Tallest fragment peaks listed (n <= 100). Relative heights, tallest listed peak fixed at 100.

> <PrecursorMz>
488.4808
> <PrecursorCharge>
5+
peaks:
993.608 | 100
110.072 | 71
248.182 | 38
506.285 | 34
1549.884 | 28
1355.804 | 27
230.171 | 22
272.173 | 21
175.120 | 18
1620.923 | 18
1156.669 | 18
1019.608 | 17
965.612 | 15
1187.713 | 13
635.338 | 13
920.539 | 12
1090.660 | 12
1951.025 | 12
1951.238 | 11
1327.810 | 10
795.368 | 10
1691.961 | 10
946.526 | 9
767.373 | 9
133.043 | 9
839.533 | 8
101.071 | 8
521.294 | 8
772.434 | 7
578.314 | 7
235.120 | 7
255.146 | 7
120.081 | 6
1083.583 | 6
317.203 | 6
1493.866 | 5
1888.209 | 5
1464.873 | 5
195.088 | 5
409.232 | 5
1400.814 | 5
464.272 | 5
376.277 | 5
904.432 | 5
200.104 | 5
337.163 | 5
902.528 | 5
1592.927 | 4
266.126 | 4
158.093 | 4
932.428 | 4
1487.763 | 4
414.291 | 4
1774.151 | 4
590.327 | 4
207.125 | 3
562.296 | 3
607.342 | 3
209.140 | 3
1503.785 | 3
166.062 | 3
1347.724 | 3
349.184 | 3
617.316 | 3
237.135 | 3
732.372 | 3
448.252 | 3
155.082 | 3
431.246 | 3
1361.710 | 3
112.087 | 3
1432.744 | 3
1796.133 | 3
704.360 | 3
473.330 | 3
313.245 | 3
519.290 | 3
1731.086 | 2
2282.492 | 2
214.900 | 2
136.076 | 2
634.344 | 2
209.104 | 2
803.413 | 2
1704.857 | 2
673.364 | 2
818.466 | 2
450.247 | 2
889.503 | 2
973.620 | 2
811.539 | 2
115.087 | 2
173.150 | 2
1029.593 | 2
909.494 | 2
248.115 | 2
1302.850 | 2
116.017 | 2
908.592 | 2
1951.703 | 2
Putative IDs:
* (tmt)-AIPR(me)GTPGPPPAHGAALQPHPR	85%
Mods: a TMT 6/10/11-plex tag on the N-terminus and methylation on R4
Molecular formula: C107[13C]4H177N34[15N]O27
Calculated mass: 2437.3658 Da
Precursor error: +0.8 ppm
Neutral mass: 2437.368 Da
Order taken from the database: A1-I2, P3-T6, P7-G8, P11-A12
Peak assignments: 101.071 (imm(Q)) | 110.072 (imm(H)) | 112.087 (imm(R-17)) | 155.082 (PG internal) | 158.093 (y1-17) | 175.120 (y1) | 195.088 (HG internal) | 200.104 (GAA internal) | 207.125 (PH-28 internal) | 209.104 (AH internal) | 230.171 (whole tag) | 235.120 (PH internal) | 255.146 (y2-17) | 266.126 (AHG internal) | 272.173 (y2) | 337.163 (AHGA internal) | 409.232 (y3) | 414.291 (b2) | 450.247 (y13^3) | 506.285 (y4) | 617.316 (y5-17) | 634.344 (y5) | 811.539 (a6) | 818.466 (y7) | 839.533 (b6) | 889.503 (y8) | 946.526 (y9) | 965.612 (a8) | 993.608 (b8) | 1083.583 (y10) | 1090.660 (b9) | 1187.713 (b10) | 1327.810 (a12) | 1355.804 (b12) | 1549.884 (b14) | 1592.927 (a15) | 1620.923 (b15) | 1691.961 (b16)

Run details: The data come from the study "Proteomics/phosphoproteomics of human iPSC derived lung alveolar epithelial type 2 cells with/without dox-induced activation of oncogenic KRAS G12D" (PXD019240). Sample origin: Homo sapiens. Sample conditions: strain: iPSC line with NKX2-1 GFP and SFTPC tdTomato reporters; material: iPSC-derived alveolar epithelial type 2 cells; genotype: doxycycline-inducible KRAS G12D in AAVS1; extract: whole proteome; tmt mix: doxycycline vs vehicle. enzyme=trypsin. The instrument used was Q Exactive HF-X. The peak lists were processed by MaxQuant, which moves fragments of known charge to their 1+ m/z.